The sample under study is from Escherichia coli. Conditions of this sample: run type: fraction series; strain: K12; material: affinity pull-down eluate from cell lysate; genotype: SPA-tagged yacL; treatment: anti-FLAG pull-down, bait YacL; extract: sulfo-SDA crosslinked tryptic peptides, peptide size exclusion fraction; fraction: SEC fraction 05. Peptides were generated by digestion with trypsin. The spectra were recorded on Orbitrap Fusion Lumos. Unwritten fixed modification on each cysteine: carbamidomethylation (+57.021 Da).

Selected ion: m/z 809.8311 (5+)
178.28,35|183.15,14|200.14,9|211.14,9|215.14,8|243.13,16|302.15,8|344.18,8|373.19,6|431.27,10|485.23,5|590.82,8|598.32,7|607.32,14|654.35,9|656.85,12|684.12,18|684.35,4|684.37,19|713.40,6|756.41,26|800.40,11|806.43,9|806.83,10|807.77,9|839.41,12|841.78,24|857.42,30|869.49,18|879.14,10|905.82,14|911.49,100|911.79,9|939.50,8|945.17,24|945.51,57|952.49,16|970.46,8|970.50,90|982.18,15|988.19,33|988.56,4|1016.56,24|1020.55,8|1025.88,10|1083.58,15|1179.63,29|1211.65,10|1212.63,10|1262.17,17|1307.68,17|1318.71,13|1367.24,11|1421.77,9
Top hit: GLMAKPDGSIIETPITANFREGLNVLQYFISTHGARK - 0.90
Modifications: none | Molecular formula: C181H290N50O53S | Cleavages seen: 15 of 36 | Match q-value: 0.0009 | Protein match: DNA-directed RNA polymerase subunit beta' (rpoC, P0A8T8) | Location: 745-781 | Species: Escherichia coli
What each peak is: [(431.27, "y_4"), (756.41, "y_7"), (869.49, "y_8"), (1016.56, "y_9"), (1179.63, "y_10"), (1307.68, "y_11"), (654.35, "y_11 2+"), (807.77, "y_21 3+"), (879.14, "y_23 3+"), (911.49, "y_24 3+"), (945.17, "y_25 3+"), (988.19, "y_26 3+"), (1025.88, "y_27 3+"), (302.15, "b_3"), (373.19, "b_4"), (857.42, "b_9"), (970.50, "b_10"), (1083.58, "b_11"), (1212.63, "b_12"), (839.41, "b_9-H2O"), (952.49, "b_10-H2O"), (806.43, "parent-NH3 5+"), (183.15, "internal PI-CO"), (200.14, "internal AK"), (211.14, "internal PI"), (215.14, "internal IT"), (243.13, "internal IE"), (344.18, "internal IET"), (945.51, "y_25 3+ isotope")]